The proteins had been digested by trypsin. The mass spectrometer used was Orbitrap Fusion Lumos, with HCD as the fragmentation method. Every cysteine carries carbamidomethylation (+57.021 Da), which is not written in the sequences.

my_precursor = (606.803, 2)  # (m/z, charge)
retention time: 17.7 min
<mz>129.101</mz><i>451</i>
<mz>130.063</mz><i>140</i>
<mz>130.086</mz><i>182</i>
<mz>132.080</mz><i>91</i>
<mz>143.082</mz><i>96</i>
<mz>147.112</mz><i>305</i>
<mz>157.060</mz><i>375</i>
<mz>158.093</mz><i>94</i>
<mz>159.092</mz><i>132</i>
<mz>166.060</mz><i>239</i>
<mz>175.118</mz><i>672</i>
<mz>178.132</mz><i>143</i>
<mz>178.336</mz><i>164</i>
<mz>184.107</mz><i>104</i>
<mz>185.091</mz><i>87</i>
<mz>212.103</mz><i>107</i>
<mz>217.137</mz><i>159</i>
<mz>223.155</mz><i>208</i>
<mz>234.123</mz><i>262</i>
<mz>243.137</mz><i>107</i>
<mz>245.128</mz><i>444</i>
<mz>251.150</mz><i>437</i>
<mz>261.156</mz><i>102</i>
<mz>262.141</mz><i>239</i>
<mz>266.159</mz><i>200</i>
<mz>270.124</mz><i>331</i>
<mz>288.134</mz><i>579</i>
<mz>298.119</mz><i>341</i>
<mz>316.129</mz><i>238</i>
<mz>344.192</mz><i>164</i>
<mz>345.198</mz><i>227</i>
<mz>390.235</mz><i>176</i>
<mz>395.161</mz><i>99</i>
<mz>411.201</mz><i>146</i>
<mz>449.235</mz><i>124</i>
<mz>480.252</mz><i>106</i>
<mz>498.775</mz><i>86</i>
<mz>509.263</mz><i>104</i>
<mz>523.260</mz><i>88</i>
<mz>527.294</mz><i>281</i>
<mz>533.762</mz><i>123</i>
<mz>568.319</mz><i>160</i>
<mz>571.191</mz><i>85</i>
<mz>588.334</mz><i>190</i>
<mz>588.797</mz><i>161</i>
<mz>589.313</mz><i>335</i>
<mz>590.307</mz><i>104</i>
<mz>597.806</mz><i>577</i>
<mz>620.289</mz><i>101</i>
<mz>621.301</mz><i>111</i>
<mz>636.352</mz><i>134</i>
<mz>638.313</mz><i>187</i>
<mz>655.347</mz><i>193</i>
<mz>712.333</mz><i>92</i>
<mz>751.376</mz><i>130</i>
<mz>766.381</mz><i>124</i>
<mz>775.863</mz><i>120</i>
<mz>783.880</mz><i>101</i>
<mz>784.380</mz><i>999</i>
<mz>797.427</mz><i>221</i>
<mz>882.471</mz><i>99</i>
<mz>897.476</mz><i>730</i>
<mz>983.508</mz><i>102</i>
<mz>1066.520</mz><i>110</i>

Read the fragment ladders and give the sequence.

Precursor neutral mass is 1211.591 Da (m/z 606.803, charge state 2+).

y ions in order from the C-terminus, measured from water plus a proton (19.018):
y1 147.112: +128.094 = K
y2 262.141: +115.029 = D
y3 390.235: +128.094 = K
y4 527.294: +137.059 = H
y5 655.347: +128.053 = Q
y6 784.380: +129.033 = E
y7 897.476: +113.096 = L/I
Remainder from the last y ion to MH+: 315.12 = a gap (could be E + W, in either order)

From these steps alone: <gap 315.12>LEQHKDK. L stands for leucine or isoleucine, which have the same mass.

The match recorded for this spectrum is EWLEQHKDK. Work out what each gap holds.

315.12: EW, 315.122 by calculation
Whole peptide: calculated 1211.593 Da, measured 1211.591.

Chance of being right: 99%
Assignments: 129.101 [y1-H2O]; 130.086 [y1-NH3]; 147.112 [y1]; 159.092 [imm. W]; 262.141 [y2]; 266.159 [int(HK)]; 288.134 [a2]; 298.119 [b2-H2O]; 316.129 [b2]; 390.235 [y3]; 411.201 [b3-H2O]; 449.235 [y7^2]; 523.260 [int(EQHK)]; 527.294 [y4]; 533.762 [b8^2]; 597.806 [precursor-H2O^2]; 655.347 [y5]; 766.381 [y6-H2O]; 784.380 [y6]; 897.476 [y7]; 1066.520 [y8-NH3]